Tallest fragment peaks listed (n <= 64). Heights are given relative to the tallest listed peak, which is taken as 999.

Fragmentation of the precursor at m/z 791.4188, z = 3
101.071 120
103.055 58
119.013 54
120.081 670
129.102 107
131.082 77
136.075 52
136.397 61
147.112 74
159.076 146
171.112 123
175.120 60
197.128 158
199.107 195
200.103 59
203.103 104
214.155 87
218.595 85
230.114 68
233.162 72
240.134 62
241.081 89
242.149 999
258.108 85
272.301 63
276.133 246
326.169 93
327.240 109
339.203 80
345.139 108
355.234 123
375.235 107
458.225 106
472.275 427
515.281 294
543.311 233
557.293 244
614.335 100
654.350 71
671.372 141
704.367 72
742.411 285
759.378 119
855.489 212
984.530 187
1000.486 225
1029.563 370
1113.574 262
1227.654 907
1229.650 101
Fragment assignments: y(1) (147.112) | y(4) (472.275) | y(5) (543.311) | y(6) (671.372) | y(7) (742.411) | y(8) (855.489) | y(9) (984.530) | b(2) (159.076) | b(3) (230.114) | b(4) (345.139) | b(5) (458.225) | b(6) (557.293) | b(10) (1000.486) | b(11) (1113.574) | b(14)++ (759.378) | y(1)-H2O (129.102) | y(6)-NH3 (654.350) | a(2) (131.082) | int PV (197.128) | int AQ (200.103) | int QE (258.108) | int FQ (276.133) | int PVE (326.169) | imm. Q (101.071) | imm. F (120.081)
Sequence: SAADLVKDEALFQELAQAPVEK, high
Molecular formula: C105H170N26O36 | Monoisotopic mass: 2371.2271 Da | Precursor error: +3.1 ppm | Explained intensity: 51% | Backbone bonds with an ion: 14 of 21 | Species: Physcomitrium patens | Residues whose order the peaks leave open: S1-A2, K7-A10, F12-Q13, P19-E21
Likely also present: GAILPTPTDLIDTVR/2 at m/z 791.45, with y(1) (175.120) | b(3) (242.149) | b(4) (355.234) | y(3) (375.235) | y(11) (1227.654)

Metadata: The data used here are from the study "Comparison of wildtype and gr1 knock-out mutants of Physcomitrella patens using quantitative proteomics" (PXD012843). The sample was taken from Physcomitrium patens. The sample: material: protonema; treatment: high light; time: 1 h; mixed genotypes: wild type background (plastid roGFP2 sensor line) and gr1 knockout. The digest was prepared with trypsin. Acquired on Q Exactive with HCD.